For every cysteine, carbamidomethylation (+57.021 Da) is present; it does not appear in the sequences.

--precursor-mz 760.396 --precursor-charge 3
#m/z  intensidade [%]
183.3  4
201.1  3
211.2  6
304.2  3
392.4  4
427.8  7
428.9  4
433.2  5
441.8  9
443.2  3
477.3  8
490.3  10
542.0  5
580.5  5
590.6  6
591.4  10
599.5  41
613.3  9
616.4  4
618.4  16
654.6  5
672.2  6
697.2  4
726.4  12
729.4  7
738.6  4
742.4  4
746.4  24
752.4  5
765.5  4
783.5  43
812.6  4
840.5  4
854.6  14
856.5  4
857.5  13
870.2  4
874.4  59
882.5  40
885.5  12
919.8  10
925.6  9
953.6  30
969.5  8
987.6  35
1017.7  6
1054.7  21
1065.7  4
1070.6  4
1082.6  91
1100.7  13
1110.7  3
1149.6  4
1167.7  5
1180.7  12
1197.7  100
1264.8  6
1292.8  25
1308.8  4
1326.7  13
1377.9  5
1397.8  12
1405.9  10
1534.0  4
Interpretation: NRVNELGVAEPLIQQQGEER
Certainty: 99%
Modified residues: none; Calculated mass: 2278.1666 Da; Intensity explained: 83%; Backbone bonds with an ion: 14 of 19; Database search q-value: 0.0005
Interpreted peaks: 304.2 -> y2 | 433.2 -> y3 | 490.3 -> y4 | 618.4 -> y5 | 746.4 -> y6 | 874.4 -> y7 | 987.6 -> y8 | 1100.7 -> y9 | 1197.7 -> y10 | 599.5 -> y10++ | 1326.7 -> y11 | 1397.8 -> y12 | 613.3 -> b5 | 726.4 -> b6 | 783.5 -> b7 | 392.4 -> b7++ | 882.5 -> b8 | 441.8 -> b8++ | 953.6 -> b9 | 477.3 -> b9++ | 1082.6 -> b10 | 542.0 -> b10++ | 1292.8 -> b12 | 1405.9 -> b13 | 1534.0 -> b14 | 729.4 -> y6-NH3 | 856.5 -> y7-H2O | 857.5 -> y7-NH3 | 969.5 -> y8-H2O | 1180.7 -> y10-NH3 | 1308.8 -> y11-H2O | 765.5 -> b7-H2O | 1065.7 -> b10-NH3 | 854.6 -> a8 | 925.6 -> a9 | 1054.7 -> a10

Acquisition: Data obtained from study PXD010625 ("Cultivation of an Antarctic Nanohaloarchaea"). Experimental condition: run type: fraction series; organism: Candidatus Nanohaloarchaeum antarcticus with Halorubrum lacusprofundi (enrichment co-culture); material: cells (whole cell protein extract); extract: SDS-PAGE gel slice, in-gel trypsin digest; fraction: gel slice 175-315 kDa. The proteins underwent trypsin digestion. The instrument in this experiment was Orbitrap Fusion Lumos. Expect fragment mass errors of up to 0.5 m/z.